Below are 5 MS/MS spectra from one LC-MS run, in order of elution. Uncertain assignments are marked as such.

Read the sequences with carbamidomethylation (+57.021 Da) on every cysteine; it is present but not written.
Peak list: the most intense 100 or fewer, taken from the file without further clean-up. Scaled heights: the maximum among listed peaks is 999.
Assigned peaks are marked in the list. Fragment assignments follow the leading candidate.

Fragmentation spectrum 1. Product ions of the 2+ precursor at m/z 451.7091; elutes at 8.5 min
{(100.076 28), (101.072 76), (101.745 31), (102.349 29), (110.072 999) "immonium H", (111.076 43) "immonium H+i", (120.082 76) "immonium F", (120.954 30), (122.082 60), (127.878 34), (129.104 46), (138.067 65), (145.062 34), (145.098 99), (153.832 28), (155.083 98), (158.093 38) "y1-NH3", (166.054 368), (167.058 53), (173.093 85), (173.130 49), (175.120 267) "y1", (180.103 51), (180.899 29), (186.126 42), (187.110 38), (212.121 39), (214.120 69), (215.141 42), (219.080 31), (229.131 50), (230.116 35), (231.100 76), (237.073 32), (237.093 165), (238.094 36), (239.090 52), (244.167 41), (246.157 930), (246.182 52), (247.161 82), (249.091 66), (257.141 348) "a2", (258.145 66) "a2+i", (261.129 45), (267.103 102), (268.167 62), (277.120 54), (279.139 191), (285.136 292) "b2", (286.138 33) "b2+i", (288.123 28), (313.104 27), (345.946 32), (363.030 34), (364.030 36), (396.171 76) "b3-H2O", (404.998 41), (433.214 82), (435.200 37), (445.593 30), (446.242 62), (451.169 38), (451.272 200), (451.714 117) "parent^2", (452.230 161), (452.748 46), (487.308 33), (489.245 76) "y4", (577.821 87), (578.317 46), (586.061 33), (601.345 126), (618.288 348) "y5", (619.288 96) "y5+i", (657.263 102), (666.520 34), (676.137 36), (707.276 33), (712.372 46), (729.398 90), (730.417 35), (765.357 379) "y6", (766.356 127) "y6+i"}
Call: HFEEANR
Posterior probability: 65%

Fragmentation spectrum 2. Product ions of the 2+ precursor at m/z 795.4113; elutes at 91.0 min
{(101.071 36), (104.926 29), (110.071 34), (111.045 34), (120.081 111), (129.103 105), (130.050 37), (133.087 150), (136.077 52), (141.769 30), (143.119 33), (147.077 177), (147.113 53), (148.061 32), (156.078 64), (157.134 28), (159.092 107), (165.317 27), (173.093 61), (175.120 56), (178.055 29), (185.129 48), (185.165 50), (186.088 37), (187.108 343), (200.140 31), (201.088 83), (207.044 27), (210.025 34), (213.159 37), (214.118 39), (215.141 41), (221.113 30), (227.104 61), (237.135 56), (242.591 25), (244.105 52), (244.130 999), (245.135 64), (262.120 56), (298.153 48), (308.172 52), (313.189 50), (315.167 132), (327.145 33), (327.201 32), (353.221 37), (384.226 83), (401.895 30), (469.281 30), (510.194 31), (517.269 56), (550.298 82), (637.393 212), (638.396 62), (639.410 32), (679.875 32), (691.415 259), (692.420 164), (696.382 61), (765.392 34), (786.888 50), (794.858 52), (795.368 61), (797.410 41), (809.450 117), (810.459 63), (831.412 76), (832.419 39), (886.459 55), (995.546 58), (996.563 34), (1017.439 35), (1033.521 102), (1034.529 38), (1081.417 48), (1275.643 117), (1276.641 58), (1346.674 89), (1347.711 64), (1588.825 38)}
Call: not identified

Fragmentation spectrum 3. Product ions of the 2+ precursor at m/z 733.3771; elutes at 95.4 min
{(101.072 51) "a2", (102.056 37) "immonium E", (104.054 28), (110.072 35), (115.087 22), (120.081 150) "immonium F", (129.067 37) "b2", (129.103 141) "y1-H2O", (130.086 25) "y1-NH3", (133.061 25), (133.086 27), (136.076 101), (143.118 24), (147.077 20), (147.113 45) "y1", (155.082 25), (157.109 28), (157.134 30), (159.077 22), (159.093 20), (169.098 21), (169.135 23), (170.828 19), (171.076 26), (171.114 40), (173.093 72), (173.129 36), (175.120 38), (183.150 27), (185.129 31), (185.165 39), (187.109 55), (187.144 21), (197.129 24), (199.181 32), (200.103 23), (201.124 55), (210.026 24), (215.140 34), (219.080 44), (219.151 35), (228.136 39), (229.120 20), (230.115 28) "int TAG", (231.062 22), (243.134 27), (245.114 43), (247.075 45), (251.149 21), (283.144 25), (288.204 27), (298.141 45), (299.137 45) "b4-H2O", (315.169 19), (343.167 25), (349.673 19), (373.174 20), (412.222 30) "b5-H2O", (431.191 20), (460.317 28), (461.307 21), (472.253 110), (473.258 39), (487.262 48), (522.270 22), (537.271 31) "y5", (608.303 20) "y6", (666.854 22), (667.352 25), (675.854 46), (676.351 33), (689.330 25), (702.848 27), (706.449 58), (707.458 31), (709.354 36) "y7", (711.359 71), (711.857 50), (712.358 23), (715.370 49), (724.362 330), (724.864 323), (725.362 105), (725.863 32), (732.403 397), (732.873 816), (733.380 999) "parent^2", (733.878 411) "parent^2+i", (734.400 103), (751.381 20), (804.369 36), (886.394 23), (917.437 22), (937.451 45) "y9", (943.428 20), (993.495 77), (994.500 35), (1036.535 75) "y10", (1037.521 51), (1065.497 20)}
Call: AGSTIVDLTAGGEFK
Posterior probability: 90%
Mods: none | Monoisotopic mass: 1464.7460 Da | Precursor error: -4.3 ppm | Protein's organism: Marchantia polymorpha

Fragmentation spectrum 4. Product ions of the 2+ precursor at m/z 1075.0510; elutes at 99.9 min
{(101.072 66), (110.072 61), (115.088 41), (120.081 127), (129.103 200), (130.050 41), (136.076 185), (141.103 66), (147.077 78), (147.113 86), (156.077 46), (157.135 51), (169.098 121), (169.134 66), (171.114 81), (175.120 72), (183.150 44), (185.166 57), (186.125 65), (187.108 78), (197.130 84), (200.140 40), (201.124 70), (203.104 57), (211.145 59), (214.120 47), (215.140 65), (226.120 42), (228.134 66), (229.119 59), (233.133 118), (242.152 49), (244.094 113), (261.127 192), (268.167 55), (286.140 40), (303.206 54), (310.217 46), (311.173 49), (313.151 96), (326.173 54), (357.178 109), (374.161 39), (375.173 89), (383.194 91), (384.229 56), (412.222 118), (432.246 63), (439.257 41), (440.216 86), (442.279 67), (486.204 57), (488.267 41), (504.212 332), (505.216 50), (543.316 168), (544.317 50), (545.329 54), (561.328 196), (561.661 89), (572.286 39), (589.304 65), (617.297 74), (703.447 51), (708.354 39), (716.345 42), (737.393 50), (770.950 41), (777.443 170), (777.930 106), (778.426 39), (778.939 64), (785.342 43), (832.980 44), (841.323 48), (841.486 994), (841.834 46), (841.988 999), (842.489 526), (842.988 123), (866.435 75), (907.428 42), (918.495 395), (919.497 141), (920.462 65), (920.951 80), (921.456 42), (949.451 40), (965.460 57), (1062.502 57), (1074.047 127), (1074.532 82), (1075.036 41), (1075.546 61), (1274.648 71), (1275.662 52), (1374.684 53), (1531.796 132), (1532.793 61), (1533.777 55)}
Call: none found

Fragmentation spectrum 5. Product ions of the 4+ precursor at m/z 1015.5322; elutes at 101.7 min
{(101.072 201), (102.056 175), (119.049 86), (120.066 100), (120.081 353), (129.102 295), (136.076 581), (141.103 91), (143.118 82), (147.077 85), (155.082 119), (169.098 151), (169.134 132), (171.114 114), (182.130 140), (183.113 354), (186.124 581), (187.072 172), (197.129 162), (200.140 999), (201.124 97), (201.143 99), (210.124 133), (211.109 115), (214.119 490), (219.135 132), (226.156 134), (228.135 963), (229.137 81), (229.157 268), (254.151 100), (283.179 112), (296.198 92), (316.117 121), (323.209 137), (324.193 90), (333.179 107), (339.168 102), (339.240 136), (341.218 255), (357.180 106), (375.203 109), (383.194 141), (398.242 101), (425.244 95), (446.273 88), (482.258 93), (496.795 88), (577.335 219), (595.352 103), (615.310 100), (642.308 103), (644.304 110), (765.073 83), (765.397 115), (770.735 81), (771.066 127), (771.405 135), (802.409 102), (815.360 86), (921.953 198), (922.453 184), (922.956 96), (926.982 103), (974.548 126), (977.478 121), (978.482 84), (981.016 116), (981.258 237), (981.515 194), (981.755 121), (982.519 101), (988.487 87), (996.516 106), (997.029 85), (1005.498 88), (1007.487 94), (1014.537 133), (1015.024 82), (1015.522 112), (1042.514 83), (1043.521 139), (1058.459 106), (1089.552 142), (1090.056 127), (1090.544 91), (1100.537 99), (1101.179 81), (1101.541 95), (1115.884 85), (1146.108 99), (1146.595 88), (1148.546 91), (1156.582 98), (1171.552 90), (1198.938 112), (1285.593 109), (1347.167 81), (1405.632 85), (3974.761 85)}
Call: unknown

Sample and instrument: Source organism: Marchantia polymorpha. The study sets up miniTurbo-based proximity biotin labelling in the liverwort Marchantia polymorpha, using the plasma membrane SNARE proteins MpSYP12A and MpSYP13B as baits. Streptavidin pulldowns are compared with a Myc co-immunoprecipitation approach to identify candidate interactors of each SNARE. The proteins underwent trypsin digestion. Peptides were fragmented with HCD and the spectra were recorded on Q Exactive.